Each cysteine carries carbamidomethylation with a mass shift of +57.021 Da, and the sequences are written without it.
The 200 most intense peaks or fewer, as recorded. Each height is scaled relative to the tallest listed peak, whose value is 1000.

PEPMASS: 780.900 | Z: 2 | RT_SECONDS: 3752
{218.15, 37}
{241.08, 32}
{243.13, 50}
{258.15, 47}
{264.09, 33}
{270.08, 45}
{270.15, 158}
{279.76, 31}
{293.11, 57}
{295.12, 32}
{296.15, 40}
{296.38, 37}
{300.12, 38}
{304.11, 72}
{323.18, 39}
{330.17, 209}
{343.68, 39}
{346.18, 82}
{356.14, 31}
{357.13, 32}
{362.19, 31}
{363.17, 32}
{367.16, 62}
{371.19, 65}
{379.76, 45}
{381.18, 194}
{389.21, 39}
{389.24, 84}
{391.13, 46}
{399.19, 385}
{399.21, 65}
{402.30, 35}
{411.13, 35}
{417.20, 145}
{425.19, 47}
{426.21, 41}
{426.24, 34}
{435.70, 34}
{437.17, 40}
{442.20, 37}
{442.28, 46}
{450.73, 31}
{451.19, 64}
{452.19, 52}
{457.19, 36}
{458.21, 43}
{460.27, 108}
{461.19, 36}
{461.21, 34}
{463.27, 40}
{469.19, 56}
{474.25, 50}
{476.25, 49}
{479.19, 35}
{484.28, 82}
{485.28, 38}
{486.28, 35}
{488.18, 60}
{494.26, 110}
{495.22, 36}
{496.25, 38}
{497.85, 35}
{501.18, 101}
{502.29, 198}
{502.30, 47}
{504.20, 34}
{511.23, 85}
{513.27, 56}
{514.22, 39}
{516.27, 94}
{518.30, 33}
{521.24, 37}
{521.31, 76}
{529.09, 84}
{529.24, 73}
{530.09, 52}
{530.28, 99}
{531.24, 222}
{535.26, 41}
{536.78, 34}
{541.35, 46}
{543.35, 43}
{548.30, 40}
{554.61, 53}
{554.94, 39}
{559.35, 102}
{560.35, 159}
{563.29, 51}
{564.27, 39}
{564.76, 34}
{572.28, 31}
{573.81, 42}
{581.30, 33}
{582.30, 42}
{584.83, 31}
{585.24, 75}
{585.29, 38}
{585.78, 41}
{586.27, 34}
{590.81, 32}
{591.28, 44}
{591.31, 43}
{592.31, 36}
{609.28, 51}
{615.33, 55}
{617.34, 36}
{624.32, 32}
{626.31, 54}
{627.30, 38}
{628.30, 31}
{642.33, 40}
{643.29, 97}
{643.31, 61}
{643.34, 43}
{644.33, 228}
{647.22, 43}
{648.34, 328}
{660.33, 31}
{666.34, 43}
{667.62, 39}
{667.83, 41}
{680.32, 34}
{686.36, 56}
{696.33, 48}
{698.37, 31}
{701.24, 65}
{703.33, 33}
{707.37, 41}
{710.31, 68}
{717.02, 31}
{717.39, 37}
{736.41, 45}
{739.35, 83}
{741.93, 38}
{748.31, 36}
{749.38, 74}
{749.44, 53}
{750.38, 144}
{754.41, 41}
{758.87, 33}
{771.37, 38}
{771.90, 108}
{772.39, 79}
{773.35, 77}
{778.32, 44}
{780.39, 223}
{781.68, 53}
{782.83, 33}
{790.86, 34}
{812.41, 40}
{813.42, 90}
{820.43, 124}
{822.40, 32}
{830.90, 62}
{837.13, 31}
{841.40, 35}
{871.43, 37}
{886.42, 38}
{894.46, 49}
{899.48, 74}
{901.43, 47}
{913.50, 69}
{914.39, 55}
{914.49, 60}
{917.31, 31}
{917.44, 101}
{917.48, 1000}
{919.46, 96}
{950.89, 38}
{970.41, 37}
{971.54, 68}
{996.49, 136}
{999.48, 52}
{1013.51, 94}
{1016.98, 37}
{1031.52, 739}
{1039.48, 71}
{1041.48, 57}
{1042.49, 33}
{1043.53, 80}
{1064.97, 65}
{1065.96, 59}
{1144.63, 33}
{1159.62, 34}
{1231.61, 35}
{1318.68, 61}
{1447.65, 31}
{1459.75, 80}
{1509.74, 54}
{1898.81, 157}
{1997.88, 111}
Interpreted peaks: 389.24 is y3 +LEK, 460.27 is y4 +A, 591.31 is y5 +M, 648.34 is y6 +G, 749.38 is y7 +T, 820.43 is y8 +A, 917.48 is y9 +P, 1031.52 is y10 +N, 516.27 is y10 2+, 1318.68 is y13 +SSI, 330.17 is b3 +IES, 417.20 is b4 +S, 530.28 is b5 +I, 644.33 is b6 +N, 812.41 is b8 +PA, 258.15 is y2-H2O, 899.48 is y9-H2O, 450.73 is y9-NH3 2+, 1013.51 is y10-H2O, 399.19 is b4-H2O, 626.31 is b6-H2O, 627.30 is b6-NH3, 389.21 is a4, 502.29 is a5, 771.90 is prec-H2O 2+, 772.39 is prec-NH3 2+, 270.15 is internal PAT, 529.24 is internal PATGMA
Possible sequences: {"IESSINPATGMALEK": "high, 99%"}
Modified residues: none
Monoisotopic mass: 1559.7865 Da
Bond coverage: 11 of 14
Taxon: Schizosaccharomyces pombe

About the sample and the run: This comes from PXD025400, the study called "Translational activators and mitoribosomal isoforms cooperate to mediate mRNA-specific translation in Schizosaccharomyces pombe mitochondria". The sample under study is from Schizosaccharomyces pombe 927. The sample: material: mitochondria; extract: anti-cMyc immunoprecipitate. The protease here was trypsin. Instrument of acquisition: timsTOF Pro.